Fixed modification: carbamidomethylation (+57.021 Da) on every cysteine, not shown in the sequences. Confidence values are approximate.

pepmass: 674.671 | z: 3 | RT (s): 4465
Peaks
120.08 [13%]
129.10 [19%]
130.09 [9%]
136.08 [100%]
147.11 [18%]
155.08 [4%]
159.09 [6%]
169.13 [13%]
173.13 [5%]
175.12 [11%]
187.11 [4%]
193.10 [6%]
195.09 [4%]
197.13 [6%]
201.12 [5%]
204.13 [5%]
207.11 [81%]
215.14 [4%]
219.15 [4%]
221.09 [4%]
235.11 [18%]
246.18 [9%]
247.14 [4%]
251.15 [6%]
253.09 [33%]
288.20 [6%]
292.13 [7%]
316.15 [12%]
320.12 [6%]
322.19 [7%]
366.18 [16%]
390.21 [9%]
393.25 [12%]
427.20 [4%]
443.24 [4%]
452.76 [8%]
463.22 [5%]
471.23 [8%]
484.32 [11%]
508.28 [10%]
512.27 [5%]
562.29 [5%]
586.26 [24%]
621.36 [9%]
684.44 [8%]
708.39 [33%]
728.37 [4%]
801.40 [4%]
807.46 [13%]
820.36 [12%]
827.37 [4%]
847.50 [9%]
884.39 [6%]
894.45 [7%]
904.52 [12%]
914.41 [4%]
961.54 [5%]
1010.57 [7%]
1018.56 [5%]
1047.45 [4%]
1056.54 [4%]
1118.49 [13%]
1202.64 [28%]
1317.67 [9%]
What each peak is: 120.08 = imm(F), 129.10 = y1-H2O, 130.09 = y1-NH3, 136.08 = imm(Y), 147.11 = y1, 155.08 = internal GP, 173.13 = internal SL-CO, 187.11 = internal VS, 193.10 = internal YG-CO, 197.13 = y3(2+), 201.12 = internal SL, 207.11 = a2, 219.15 = internal FV-CO, 221.09 = internal YG, 235.11 = b2, 246.18 = y2, 247.14 = internal FV, 251.15 = internal IH, 253.09 = internal HD, 292.13 = b3, 316.15 = internal SLD, 366.18 = internal IHD, 393.25 = y3, 452.76 = y8(2+), 463.22 = internal SLDF, 471.23 = internal GYIH, 508.28 = y4, 512.27 = internal PVSLD, 621.36 = y5, 708.39 = y6, 807.46 = y7, 820.36 = b7, 894.45 = y17(2+), 904.52 = y8, 961.54 = y9, 1018.56 = y10, 1118.49 = b11, 1202.64 = y12, 1317.67 = y13
Rank 1: AYGYIHDPSGGPVSLDFVK (very strong)
Modified residues: none; Formula: C94H136N22O28; Source protein: Sarcosine dehydrogenase, mitochondrial (SARDH, Q9UL12); Residues: 866-884; Species: Homo sapiens

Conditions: The sample under study is from Homo sapiens. Sample conditions: clinical group: histologically normal; time: fetal; material: liver; extract: basic reversed-phase peptide fractionation; method: basic reversed-phase fractionation, LTQ Orbitrap Elite; fraction: 20. Precursor fragmentation: HCD.